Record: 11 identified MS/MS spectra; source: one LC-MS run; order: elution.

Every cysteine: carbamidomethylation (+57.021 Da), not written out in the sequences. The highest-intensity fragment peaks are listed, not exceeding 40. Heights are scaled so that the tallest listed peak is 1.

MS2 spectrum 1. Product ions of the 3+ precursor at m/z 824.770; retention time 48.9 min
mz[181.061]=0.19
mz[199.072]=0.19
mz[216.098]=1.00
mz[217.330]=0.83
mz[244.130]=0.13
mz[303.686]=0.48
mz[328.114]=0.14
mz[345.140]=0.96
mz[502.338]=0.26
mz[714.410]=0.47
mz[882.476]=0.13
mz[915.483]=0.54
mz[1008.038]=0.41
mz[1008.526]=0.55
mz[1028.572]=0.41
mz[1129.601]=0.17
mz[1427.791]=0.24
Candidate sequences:
1) SQEISSGLDKGQTIISNPDKNLK [good, 90%]
Molecular formula: C104H178N30O39; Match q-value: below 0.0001; From protein: Efflux RND transporter periplasmic adaptor subunit (IGS65_003825, A0AAX1K4G5); Species: Streptococcus mutans; Order not fixed by the main ion series: S1-Q2, S5-K10, G11-I14, S16-N17, P18-D19, K20-K23
Labelled peaks:
502.338 y4
714.410 y6
915.483 y8
1028.572 y9
1427.791 y13
1008.038 y19 2+
216.098 b2
345.140 b3
199.072 b2-NH3
328.114 b3-NH3
244.130 internal DK

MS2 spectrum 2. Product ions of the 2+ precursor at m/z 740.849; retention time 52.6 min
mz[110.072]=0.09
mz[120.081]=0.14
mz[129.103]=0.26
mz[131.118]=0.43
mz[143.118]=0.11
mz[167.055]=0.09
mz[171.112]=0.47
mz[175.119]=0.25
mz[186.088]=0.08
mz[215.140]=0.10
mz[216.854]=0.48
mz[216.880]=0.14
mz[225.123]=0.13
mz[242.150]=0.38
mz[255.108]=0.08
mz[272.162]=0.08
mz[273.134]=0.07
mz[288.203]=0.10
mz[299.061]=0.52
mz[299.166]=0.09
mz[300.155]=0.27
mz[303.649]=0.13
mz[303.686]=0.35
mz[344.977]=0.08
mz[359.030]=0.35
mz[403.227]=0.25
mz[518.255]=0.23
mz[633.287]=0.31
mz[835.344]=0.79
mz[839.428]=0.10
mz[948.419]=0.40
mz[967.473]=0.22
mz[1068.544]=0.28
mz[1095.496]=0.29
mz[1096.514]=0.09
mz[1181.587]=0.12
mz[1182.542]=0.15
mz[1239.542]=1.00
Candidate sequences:
1) LQGSFISDDDVER [firm, 99%]
Molecular formula: C62H97N17O25; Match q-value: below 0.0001; From protein: DNA translocase FtsK (ftsK, Q8DSX7); Species: Streptococcus mutans; Order not fixed by the main ion series: L1-Q2, S7-D8, V11-E12
Labelled peaks:
175.119 y1
403.227 y3
518.255 y4
633.287 y5
835.344 y7
948.419 y8
1095.496 y9
1182.542 y10
1239.542 y11
242.150 b2
299.166 b3
225.123 b2-NH3
186.088 internal QG
120.081 Imm-F

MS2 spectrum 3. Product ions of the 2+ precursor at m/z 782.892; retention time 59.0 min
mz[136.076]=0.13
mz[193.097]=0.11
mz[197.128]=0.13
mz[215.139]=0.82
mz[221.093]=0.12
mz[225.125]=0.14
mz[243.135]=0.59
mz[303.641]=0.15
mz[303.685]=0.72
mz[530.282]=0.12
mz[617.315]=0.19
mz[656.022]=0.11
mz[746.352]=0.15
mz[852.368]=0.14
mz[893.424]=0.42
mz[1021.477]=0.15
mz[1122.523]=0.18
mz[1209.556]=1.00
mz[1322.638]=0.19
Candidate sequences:
1) EIISTQFESHFAR [firm, 99%]
Molecular formula: C70H105N19O22; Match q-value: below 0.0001; From protein: Aminopeptidase (IGS65_002615, A0AAX1K4D9); Species: Streptococcus mutans; Order not fixed by the main ion series: E1-I2, H10-R13
Labelled peaks:
530.282 y4
617.315 y5
746.352 y6
893.424 y7
1021.477 y8
1122.523 y9
1209.556 y10
1322.638 y11
243.135 b2
215.139 a2

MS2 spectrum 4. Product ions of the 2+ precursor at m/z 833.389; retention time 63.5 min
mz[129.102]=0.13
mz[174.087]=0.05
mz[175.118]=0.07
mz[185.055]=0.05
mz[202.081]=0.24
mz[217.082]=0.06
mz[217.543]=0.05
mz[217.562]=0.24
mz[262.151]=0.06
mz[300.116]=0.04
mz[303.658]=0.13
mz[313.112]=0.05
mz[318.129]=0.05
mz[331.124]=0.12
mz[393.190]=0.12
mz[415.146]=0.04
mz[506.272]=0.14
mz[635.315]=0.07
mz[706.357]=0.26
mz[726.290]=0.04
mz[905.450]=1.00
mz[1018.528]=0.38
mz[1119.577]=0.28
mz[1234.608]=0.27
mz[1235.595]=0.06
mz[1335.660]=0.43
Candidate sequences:
1) NSETDTIAQAELMSR [firm, 99%]
Molecular formula: C66H112N20O28S; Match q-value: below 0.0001; From protein: DNA gyrase subunit A (gyrA, A0A0D6A8N6); Species: Streptococcus mutans; Order not fixed by the main ion series: N1-S2, A8-Q9
Labelled peaks:
175.118 y1
262.151 y2
393.190 y3
506.272 y4
635.315 y5
706.357 y6
905.450 y8
1018.528 y9
1119.577 y10
1234.608 y11
1335.660 y12
202.081 b2
331.124 b3
185.055 b2-NH3
313.112 b3-H2O
415.146 b4-NH3
174.087 a2
217.082 internal SE
300.116 internal SET-H2O
318.129 internal SET

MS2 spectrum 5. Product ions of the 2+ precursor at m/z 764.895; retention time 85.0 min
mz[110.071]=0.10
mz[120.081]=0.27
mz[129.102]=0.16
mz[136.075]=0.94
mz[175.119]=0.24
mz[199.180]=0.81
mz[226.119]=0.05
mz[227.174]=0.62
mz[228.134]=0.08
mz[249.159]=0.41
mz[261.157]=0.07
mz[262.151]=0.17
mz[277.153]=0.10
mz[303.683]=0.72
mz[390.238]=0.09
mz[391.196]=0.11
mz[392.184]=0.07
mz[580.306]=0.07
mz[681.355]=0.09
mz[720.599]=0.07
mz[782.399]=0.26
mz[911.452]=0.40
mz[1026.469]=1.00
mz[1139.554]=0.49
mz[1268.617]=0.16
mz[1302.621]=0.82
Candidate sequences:
1) LIYLDETTELYR [firm, 99%]
Molecular formula: C70H109N15O23; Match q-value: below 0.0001; Order not fixed by the main ion series: E9-Y11
Labelled peaks:
175.119 y1
580.306 y4
681.355 y5
782.399 y6
911.452 y7
1026.469 y8
1139.554 y9
1302.621 y10
227.174 b2
390.238 b3
199.180 a2
249.159 internal IY-CO
277.153 internal IY
136.075 Imm-Y

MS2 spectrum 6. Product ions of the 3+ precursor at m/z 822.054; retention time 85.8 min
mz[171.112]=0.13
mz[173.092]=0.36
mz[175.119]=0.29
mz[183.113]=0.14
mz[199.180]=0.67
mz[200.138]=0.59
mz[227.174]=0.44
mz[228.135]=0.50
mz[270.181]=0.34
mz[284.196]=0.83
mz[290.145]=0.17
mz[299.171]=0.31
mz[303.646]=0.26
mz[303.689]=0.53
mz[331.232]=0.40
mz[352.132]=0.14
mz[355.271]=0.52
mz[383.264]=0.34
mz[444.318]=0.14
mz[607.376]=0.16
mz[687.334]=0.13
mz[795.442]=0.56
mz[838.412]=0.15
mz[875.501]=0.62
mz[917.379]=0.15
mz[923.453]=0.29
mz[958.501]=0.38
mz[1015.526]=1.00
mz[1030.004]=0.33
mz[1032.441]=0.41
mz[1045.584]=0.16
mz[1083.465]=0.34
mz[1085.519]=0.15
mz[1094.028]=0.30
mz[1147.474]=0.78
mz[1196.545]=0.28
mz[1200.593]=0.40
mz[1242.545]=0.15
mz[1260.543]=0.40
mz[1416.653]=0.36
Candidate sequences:
1) TATSDEGTTALSEGQGYGMYIAIK [good, 90%]
Molecular formula: C105H166N26O40S; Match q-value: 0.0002; From protein: Glucanase (IGS65_001480, A0AAX1K3B2); Species: Streptococcus mutans; Order not fixed by the main ion series: T1-A2, T3-E13, G14-Q15, G18-M19, A22-K24
Labelled peaks:
331.232 y3
444.318 y4
607.376 y5
795.442 y7
958.501 y8
1015.526 y9
1200.593 y11
173.092 b2
917.379 b10-H2O
352.132 internal YGM

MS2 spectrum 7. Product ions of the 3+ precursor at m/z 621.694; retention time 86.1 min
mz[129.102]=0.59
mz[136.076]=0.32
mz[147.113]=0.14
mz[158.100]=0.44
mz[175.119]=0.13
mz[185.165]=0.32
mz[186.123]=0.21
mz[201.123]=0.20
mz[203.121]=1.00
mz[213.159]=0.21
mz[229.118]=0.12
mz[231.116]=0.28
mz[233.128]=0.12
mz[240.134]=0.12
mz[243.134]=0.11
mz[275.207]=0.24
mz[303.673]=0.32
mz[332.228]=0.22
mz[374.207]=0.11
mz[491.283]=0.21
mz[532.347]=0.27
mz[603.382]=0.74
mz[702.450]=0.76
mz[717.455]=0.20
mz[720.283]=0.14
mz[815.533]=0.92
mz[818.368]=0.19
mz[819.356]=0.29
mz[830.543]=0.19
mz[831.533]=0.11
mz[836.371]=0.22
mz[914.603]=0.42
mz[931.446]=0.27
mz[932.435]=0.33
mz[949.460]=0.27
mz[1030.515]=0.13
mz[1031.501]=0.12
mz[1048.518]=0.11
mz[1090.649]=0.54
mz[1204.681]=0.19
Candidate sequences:
1) QKDYSDVLVLVASIGKK [firm, 99%]
Molecular formula: C84H143N21O26; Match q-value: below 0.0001; From protein: Alanine--tRNA ligase (alaS, Q8CWY0); Species: Streptococcus mutans; Order not fixed by the main ion series: Q1-V7, S13-I14
Labelled peaks:
147.113 y1
275.207 y2
332.228 y3
532.347 y5
603.382 y6
702.450 y7
815.533 y8
914.603 y9
836.371 b7
949.460 b8
129.102 y1-H2O
240.134 b2-NH3
720.283 b6-NH3
818.368 b7-H2O
819.356 b7-NH3
931.446 b8-H2O
932.435 b8-NH3
1030.515 b9-H2O
1031.501 b9-NH3
185.165 internal VL-CO
186.123 internal GK
201.123 internal SI
213.159 internal VL
136.076 Imm-Y

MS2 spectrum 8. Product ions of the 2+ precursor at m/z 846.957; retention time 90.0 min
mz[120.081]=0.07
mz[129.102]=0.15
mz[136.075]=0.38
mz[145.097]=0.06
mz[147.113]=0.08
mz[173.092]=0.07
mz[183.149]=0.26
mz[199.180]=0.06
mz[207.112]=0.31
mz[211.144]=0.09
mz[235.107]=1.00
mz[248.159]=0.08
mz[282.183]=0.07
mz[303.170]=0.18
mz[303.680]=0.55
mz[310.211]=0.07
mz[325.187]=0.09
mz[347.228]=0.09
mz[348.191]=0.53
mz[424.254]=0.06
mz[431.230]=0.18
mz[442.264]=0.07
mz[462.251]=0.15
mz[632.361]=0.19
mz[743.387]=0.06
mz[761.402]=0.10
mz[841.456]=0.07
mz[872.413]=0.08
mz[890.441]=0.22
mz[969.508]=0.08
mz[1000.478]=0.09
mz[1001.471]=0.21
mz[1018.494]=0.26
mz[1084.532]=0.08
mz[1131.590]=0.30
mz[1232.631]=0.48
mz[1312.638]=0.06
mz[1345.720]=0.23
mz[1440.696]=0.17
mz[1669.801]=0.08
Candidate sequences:
1) YALLTLQEEGLDVTK [firm, 99%]
Molecular formula: C76H125N17O26; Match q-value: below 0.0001; From protein: Transporter (IGS65_005495, A0AAX1K115); Species: Streptococcus mutans; Order not fixed by the main ion series: Y1-A2, G10-L11
Labelled peaks:
147.113 y1
248.159 y2
347.228 y3
462.251 y4
632.361 y6
761.402 y7
890.441 y8
1018.494 y9
1131.590 y10
1232.631 y11
1345.720 y12
235.107 b2
348.191 b3
129.102 y1-H2O
743.387 y7-H2O
1001.471 y9-NH3
207.112 a2
136.075 Imm-Y

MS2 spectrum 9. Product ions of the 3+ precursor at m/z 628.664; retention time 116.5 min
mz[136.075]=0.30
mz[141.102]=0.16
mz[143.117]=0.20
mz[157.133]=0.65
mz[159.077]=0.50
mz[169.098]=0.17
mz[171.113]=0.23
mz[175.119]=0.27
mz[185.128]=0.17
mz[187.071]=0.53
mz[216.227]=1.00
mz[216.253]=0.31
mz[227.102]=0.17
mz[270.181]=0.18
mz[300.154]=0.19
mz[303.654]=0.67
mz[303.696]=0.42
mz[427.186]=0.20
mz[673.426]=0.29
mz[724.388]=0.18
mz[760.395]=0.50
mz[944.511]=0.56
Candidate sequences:
1) DALTPAEELAIFIDTHK [good, 90%]
Molecular formula: C85H134N20O28; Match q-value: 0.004; From protein: CBS domain-containing protein (IGS65_000205, A0AAX1K2S9); Species: Streptococcus mutans; Order not fixed by the main ion series: D1-A2, T4-L9, A10-I11, F12-K17
Labelled peaks:
760.395 y6
944.511 y8
187.071 b2
300.154 b3
159.077 a2
427.186 internal PAEE

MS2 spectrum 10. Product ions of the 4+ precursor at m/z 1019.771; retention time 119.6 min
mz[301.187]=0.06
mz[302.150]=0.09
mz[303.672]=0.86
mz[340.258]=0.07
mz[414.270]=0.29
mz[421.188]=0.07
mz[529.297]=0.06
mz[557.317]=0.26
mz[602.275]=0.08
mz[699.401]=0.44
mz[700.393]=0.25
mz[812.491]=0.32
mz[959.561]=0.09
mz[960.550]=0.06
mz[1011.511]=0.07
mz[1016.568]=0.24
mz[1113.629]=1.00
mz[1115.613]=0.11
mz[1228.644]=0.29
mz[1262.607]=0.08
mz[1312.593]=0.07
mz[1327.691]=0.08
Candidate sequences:
1) LILPVDSKEANAFADYTEVKDTEGAAVDPGFLGLDIGPK [good, 90%]
Molecular formula: C184H287N43O61; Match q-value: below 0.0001; From protein: Phosphoglycerate kinase (pgk, Q8DVV2); Species: Streptococcus mutans; Order not fixed by the main ion series: P4-V27, G33-L34, G37-K39
Labelled peaks:
301.187 y3
414.270 y4
529.297 y5
699.401 y7
812.491 y8
959.561 y9
1016.568 y10
1113.629 y11
557.317 y11 2+
1228.644 y12
340.258 b3
302.150 internal PGF

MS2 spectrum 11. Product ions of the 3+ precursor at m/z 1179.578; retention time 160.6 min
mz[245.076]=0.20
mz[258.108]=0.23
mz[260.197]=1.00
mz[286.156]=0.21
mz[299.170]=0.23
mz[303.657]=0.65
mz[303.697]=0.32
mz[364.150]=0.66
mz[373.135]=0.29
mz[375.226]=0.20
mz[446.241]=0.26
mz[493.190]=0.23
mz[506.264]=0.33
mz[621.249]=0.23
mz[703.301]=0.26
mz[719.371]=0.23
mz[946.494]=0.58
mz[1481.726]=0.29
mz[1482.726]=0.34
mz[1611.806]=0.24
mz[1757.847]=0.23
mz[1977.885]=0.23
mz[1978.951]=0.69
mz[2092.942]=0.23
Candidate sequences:
1) TFDEQVANLVTILDGYFEGGGQHVNLNVMDLK [good, 90%]
Molecular formula: C157H242N40O51S; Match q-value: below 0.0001; From protein: Formate acetyltransferase (pfl, Q59934); Species: Streptococcus mutans; Order not fixed by the main ion series: T1-D3, V6-L13, D14-Y16, F17-E18, G19-V24, N25-L26, N27-V28, L31-K32
Labelled peaks:
260.197 y2
375.226 y3
506.264 y4
719.371 y6
946.494 y8
1481.726 y14
1757.847 y16
2092.942 y19
364.150 b3
493.190 b4
621.249 b5
703.301 b6-NH3
245.076 internal DE
258.108 internal EQ
299.170 internal QVA
373.135 internal DEQ
1482.726 y14 M+1

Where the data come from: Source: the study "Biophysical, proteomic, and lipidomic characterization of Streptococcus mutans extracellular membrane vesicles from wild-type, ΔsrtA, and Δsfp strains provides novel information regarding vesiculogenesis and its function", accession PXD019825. The sample was prepared from Streptococcus mutans serotype C. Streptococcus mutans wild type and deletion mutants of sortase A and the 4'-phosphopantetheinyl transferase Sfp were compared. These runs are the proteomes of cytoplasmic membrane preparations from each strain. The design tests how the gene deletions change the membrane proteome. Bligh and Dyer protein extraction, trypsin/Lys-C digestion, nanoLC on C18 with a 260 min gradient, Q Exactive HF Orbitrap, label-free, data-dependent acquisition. Experimental condition: material: cytoplasmic membrane; medium: Terleckyj defined medium; genotype: wild type. Proteins were digested with trypsin. The peptides were measured on Q Exactive HF.